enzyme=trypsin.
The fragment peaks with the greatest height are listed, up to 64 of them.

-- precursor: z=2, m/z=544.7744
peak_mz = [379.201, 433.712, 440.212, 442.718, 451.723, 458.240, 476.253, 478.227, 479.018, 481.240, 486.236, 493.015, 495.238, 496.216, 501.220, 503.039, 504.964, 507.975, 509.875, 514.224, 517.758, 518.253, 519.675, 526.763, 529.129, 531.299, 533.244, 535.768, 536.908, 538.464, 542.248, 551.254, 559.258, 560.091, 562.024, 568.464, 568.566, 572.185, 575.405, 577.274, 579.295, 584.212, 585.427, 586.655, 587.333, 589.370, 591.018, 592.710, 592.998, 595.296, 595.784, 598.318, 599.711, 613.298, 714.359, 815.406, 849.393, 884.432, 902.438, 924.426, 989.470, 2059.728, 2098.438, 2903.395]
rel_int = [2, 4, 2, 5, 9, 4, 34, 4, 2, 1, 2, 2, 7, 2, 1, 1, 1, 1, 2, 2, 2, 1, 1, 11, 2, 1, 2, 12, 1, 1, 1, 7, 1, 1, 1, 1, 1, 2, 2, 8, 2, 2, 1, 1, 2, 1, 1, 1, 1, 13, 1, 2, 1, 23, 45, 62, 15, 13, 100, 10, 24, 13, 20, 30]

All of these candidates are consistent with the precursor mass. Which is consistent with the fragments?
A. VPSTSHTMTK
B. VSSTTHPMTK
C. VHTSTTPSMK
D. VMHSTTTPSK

The peptide is VSSTTHPMTK (B).

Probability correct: 0.99
Ion assignments: 379.20 y3; 476.25 y4; 714.36 y6; 815.41 y7; 902.44 y8; 451.72 y8++; 989.47 y9; 495.24 y9++; 613.30 b6; 458.24 y4-H2O; 595.30 y5-H2O; 884.43 y8-H2O; 442.72 y8-H2O++; 486.24 y9-H2O++; 924.43 b9-H2O; 535.77 prec-H2O++